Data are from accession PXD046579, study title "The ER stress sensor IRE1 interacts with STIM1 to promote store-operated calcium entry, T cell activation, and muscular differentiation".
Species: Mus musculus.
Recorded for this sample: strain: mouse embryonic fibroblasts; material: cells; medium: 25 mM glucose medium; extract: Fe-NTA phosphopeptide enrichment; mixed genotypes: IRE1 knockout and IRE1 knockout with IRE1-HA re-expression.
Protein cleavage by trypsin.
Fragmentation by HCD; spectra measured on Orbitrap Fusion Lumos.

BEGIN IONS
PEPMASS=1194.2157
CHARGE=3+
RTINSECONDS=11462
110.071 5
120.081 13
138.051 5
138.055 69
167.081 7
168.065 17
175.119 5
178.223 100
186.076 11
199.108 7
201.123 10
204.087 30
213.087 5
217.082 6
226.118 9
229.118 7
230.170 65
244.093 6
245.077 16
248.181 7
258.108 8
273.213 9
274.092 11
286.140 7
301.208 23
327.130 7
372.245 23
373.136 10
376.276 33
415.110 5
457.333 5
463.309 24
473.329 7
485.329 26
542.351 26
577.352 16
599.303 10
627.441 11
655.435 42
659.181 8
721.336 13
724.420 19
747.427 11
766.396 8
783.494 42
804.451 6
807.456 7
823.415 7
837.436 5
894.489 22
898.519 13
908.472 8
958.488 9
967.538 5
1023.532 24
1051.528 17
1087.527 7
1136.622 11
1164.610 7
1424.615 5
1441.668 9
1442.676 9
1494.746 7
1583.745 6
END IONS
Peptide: (tmt)-AALGLQDS(ph)DDEDAAVDIDEQIESM(ox)FNSK(tmt) 99%
Monoisotopic mass: 3579.6217 Da; Error: +1.0 ppm; Matched intensity: 54%; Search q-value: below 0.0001; Taxon: Mus musculus; Measured neutral mass: 3579.625 Da; Order taken from the database: S8-E11, D12-I21, S23-M24
Assigned peaks: F immonium 120.081 | cleaved tag 230.170 | internal DAA 258.108 | a1 273.213 | internal AVD 286.140 | b1 301.208 | b2 372.245 | internal DEQ 373.136 | y1 376.276 | a3 457.333 | y2 463.309 | b3 485.329 | b4 542.351 | y3 577.352 | a5 627.441 | b5 655.435 | y4 724.420 | b6 783.494 | y5-CH4SO 807.456 | y6-CH4SO 894.489 | b7 898.519 | y6 958.488 | b8-H3PO4 967.538 | y7-CH4SO 1023.532 | y7 1087.527 | y8-CH4SO 1136.622 | b11 1424.615 | b12-H3PO4 1441.668 | b12-H3PO4 iso1 1442.676 | b14-H3PO4 1583.745